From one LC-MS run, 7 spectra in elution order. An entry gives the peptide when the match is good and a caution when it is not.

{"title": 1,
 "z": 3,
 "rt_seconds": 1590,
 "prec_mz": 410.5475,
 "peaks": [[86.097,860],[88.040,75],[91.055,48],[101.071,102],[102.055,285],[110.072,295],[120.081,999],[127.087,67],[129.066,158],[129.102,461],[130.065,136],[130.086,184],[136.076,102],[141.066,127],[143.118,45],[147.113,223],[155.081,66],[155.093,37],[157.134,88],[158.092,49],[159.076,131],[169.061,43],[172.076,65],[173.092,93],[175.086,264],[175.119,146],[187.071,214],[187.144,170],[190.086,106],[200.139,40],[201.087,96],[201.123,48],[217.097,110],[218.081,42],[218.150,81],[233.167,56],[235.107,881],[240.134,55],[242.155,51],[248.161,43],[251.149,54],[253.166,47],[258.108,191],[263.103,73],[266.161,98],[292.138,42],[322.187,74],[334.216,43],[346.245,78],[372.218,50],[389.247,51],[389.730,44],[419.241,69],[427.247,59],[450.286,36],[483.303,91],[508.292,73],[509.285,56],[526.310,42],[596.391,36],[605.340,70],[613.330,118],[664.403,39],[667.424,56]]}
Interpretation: unidentified

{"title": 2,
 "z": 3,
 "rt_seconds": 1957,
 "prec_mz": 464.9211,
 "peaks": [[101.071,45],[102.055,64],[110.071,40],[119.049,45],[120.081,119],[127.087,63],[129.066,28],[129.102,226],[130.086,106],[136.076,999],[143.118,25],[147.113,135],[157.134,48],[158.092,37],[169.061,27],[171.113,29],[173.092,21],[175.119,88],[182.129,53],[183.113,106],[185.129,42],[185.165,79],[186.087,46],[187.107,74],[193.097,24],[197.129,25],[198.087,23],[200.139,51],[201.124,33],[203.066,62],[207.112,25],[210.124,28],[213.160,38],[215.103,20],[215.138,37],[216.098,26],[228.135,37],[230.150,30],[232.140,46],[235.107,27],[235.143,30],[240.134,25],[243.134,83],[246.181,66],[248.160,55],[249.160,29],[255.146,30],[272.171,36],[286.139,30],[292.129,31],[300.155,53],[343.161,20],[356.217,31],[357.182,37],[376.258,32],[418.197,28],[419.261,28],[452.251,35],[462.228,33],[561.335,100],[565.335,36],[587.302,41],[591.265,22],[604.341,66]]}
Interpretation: LADVAGYVGQK[Carbamyl]TK - fairly confident
Identified fragments: imm. Q = 101.071 | y_1-H2O = 129.102 | y_1-NH3 = 130.086 | imm. Y = 136.076 | y_1 = 147.113 | a_2 = 157.134 | b_2 = 185.129 | internal VAG = 228.135 | y_2-H2O = 230.150 | y_2 = 248.160 | internal ADV = 286.139 | internal AGY = 292.129 | b_3 = 300.155 | internal DVAG = 343.161 | y_3 = 419.261 | b_5-H2O = 452.251 | y_5 = 604.341

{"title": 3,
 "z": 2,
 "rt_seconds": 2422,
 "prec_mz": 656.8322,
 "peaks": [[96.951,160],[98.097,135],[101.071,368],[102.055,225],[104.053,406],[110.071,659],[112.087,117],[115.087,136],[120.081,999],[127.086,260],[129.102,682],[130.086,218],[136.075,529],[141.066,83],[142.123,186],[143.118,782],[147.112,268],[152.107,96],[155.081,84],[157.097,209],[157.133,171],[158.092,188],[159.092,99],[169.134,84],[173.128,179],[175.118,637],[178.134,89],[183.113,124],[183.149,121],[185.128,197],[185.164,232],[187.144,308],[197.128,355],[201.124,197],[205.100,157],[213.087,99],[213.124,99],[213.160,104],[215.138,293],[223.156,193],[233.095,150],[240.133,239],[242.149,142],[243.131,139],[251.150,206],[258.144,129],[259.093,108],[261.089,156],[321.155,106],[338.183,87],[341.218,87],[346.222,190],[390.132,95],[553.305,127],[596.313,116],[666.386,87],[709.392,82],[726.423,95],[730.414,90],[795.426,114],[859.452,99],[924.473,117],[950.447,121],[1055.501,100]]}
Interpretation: unassigned

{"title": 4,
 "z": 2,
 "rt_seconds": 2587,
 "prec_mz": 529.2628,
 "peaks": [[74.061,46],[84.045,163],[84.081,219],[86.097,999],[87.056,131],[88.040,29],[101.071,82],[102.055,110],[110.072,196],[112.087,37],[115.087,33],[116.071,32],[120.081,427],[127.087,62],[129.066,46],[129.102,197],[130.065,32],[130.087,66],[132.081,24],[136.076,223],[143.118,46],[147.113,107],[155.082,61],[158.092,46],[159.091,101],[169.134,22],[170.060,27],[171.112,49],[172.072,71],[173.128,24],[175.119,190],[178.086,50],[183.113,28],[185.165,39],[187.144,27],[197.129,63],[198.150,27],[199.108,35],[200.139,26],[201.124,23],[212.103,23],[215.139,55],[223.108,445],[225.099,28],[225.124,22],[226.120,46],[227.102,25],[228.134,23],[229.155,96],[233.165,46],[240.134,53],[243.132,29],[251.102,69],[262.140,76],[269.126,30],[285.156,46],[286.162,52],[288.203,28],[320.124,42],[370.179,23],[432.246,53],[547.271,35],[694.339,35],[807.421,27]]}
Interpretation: SYLFDGLDK - fairly confident
Identified fragments: imm. K-NH3 = 84.081 | imm. L/I = 86.097 | imm. D = 88.040 | imm. F = 120.081 | y_1-H2O = 129.102 | y_1-NH3 = 130.087 | imm. Y = 136.076 | internal GL-CO = 143.118 | y_1 = 147.113 | internal GL = 171.112 | a_2 = 223.108 | b_2 = 251.102 | y_2 = 262.140 | internal FDG = 320.124 | y_4 = 432.246 | y_5 = 547.271 | y_6 = 694.339 | y_7 = 807.421

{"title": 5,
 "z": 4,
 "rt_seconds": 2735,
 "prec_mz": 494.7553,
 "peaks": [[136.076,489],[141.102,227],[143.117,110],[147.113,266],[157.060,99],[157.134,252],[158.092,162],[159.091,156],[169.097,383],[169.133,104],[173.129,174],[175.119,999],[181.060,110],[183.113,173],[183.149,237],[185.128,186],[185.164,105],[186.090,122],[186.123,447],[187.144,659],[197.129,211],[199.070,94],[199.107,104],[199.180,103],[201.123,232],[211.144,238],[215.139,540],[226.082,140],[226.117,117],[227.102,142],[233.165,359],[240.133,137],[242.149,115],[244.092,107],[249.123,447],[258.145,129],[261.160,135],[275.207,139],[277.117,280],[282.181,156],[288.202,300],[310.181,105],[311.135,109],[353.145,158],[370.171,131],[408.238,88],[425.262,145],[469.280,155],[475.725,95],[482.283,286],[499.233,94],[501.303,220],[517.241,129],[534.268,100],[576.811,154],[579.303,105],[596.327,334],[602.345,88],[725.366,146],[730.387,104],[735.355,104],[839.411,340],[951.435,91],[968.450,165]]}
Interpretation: [Carbamidomethyl]-SNKFLTLFENENGHIR - tentative; else SNK[Carbamidomethyl]FLTLFENENGHIR - doubtful
These differ only in where the modification sits.
Identified fragments for the first candidate: y_1-NH3 = 158.092 | y_1 = 175.119 | y_2 = 288.202 | b_3-NH3 = 370.171 | y_3-NH3 = 408.238 | y_3 = 425.262 | y_8-H2O^2+ = 475.725 | y_4 = 482.283 | b_4-NH3 = 517.241 | b_4 = 534.268 | y_5-NH3 = 579.303 | y_5 = 596.327 | y_6 = 725.366 | b_6-H2O = 730.387 | y_7 = 839.411 | y_8-NH3 = 951.435 | y_8 = 968.450

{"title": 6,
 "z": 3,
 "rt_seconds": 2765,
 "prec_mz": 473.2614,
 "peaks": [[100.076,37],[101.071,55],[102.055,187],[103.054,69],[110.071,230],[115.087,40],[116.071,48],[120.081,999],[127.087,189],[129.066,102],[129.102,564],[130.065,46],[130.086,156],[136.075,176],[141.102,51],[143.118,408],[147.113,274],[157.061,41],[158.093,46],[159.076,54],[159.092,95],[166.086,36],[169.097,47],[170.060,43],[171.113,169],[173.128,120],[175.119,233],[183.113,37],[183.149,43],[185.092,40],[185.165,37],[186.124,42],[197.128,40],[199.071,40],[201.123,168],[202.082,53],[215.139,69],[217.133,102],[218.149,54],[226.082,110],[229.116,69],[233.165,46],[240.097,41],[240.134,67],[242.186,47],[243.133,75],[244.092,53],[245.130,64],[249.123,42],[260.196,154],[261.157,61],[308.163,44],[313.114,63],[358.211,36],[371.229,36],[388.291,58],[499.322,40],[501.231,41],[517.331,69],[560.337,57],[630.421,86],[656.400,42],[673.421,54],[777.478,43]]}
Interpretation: no confident match

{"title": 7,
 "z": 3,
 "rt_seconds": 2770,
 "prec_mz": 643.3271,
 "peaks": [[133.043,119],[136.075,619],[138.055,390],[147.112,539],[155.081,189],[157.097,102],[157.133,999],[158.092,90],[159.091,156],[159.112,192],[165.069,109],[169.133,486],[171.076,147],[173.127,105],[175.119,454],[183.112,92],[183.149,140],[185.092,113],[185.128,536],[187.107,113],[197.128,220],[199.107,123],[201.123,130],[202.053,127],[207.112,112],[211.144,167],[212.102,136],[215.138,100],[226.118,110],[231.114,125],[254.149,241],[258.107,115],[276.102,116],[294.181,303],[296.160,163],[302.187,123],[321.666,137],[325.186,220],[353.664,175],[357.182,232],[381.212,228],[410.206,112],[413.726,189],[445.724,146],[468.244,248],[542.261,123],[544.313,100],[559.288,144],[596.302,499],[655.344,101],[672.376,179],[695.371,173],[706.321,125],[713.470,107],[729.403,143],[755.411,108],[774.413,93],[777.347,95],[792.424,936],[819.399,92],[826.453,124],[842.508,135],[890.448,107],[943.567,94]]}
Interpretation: LAMQE[Carbamidomethyl]FM[Oxidation]VLPVGASSFK - tentative; else LAM[Carbamidomethyl]QEFM[Oxidation]VLPVGASSFK - doubtful
These differ only in where the modification sits.
Identified fragments for the first candidate: y_1 = 147.112 | a_2 = 157.133 | b_2 = 185.128 | internal PVG = 254.149 | y_2 = 294.181 | internal PVGA = 325.186 | y_3 = 381.212 | y_4 = 468.244 | y_6 = 596.302 | y_7 = 695.371 | y_8-H2O = 774.413 | y_8 = 792.424

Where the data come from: Digestion protease: trypsin. The fragments were produced by HCD.